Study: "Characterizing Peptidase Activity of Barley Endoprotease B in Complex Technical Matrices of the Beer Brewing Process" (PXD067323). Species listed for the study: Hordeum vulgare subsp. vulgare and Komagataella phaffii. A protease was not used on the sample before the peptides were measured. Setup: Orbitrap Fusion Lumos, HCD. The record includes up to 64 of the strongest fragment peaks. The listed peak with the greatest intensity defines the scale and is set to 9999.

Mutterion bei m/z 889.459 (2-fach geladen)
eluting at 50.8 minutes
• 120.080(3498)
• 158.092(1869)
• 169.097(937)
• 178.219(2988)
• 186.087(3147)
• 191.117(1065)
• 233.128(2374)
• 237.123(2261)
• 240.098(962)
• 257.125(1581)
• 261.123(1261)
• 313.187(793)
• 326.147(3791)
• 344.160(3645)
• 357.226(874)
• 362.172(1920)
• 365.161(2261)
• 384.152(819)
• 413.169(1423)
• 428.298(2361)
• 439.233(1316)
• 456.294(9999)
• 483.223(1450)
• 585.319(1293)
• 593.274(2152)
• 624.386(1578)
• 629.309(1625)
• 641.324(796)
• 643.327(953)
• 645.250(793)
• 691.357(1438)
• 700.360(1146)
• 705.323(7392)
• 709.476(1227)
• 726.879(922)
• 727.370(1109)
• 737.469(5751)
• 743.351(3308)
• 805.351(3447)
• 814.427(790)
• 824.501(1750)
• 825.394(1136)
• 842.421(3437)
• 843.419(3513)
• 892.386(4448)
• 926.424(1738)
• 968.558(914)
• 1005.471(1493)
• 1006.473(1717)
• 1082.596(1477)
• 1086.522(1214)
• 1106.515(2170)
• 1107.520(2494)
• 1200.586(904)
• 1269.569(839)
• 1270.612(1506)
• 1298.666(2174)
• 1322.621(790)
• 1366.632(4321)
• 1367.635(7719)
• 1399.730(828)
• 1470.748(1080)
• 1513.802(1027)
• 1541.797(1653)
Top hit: RSIVPAISGSNSETAAFA - confident, 99%
Theoretical neutral mass: 1776.9006 Da
Share of listed intensity explained: 33%
Cleavages seen: 12 of 17
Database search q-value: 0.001
Order not fixed by the main ion series: R1-I3, P5-A6, G9-S10, F17-A18
Peak annotations:
• 120.080(3498) = imm(F)
• 158.092(1869) = ?
• 169.097(937) = ?
• 178.219(2988) = ?
• 186.087(3147) = ?
• 191.117(1065) = ?
• 233.128(2374) = ?
• 237.123(2261) = y(2)+
• 240.098(962) = ?
• 257.125(1581) = ?
• 261.123(1261) = ?
• 313.187(793) = ?
• 326.147(3791) = ?
• 344.160(3645) = ?
• 357.226(874) = b(3)+
• 362.172(1920) = ?
• 365.161(2261) = ?
• 384.152(819) = ?
• 413.169(1423) = ?
• 428.298(2361) = a(4)+
• 439.233(1316) = ?
• 456.294(9999) = b(4)+
• 483.223(1450) = ?
• 585.319(1293) = b(12)++
• 593.274(2152) = ?
• 624.386(1578) = b(6)+
• 629.309(1625) = ?
• 641.324(796) = b(13)-NH3++
• 643.327(953) = ?
• 645.250(793) = ?
• 691.357(1438) = b(14)-H2O++
• 700.360(1146) = b(14)++
• 705.323(7392) = ?
• 709.476(1227) = a(7)+
• 726.879(922) = b(15)-H2O++
• 727.370(1109) = b(15)-NH3++
• 737.469(5751) = b(7)+
• 743.351(3308) = ?
• 805.351(3447) = ?
• 814.427(790) = ?
• 824.501(1750) = b(8)+
• 825.394(1136) = ?
• 842.421(3437) = ?
• 843.419(3513) = ?
• 892.386(4448) = ?
• 926.424(1738) = ?
• 968.558(914) = b(10)+
• 1005.471(1493) = ?
• 1006.473(1717) = ?
• 1082.596(1477) = b(11)+
• 1086.522(1214) = ?
• 1106.515(2170) = ?
• 1107.520(2494) = ?
• 1200.586(904) = ?
• 1269.569(839) = ?
• 1270.612(1506) = ?
• 1298.666(2174) = b(13)+
• 1322.621(790) = y(14)+
• 1366.632(4321) = ?
• 1367.635(7719) = ?
• 1399.730(828) = b(14)+
• 1470.748(1080) = b(15)+
• 1513.802(1027) = a(16)+
• 1541.797(1653) = b(16)+